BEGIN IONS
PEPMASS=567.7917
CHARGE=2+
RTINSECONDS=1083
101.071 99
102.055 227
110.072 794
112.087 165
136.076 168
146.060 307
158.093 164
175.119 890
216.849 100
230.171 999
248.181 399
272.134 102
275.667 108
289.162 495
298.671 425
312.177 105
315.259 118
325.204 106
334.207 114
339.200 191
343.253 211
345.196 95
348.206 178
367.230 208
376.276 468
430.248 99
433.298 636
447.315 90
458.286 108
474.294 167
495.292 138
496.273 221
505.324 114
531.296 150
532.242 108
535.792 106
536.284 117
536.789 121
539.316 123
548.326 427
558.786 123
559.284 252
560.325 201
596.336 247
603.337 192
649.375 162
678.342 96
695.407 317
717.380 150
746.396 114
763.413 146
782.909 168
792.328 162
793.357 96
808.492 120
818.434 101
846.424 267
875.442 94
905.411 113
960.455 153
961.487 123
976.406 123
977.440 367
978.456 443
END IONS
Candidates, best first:
#1 (tmt)-LMENENR 99%
Formula: C43[13C]4H80N13[15N]O16S; Calculated mass: 1133.5702 Da; Error: -1.2 ppm; Cleavages seen: 6 of 6; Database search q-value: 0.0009; Protein match: FAT atypical cadherin 1 (Fat1, A0A8I6AQL3); Taxon: Rattus norvegicus; Precursor neutral mass: 1133.569 Da; Stretches of unproven order: none
Annotated peaks: immonium E 102.055; immonium R-NH3 112.087; y1-NH3 158.093; y1 175.119; cleaved tag 230.171; y2-NH3 272.134; y2 289.162; a1 315.259; b1 343.253; b2 474.294; y4 532.242; prec-H2O²⁺ 558.786; prec-NH3²⁺ 559.284; b3 603.337; b4 717.380; y6 792.328; b5 846.424; b6 960.455

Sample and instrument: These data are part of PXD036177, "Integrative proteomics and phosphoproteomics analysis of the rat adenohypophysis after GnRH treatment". Sample source (organism): Rattus norvegicus. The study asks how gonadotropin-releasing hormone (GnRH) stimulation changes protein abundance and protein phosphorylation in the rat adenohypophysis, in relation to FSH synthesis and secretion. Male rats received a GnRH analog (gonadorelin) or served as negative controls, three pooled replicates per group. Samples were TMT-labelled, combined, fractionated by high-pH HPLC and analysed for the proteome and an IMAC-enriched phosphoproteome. Experimental condition: material: adenohypophysis; multiplexed conditions: negative control and GnRH (gonadorelin) treated. Digest: trypsin. Spectra from Q Exactive HF, fragmentation method HCD.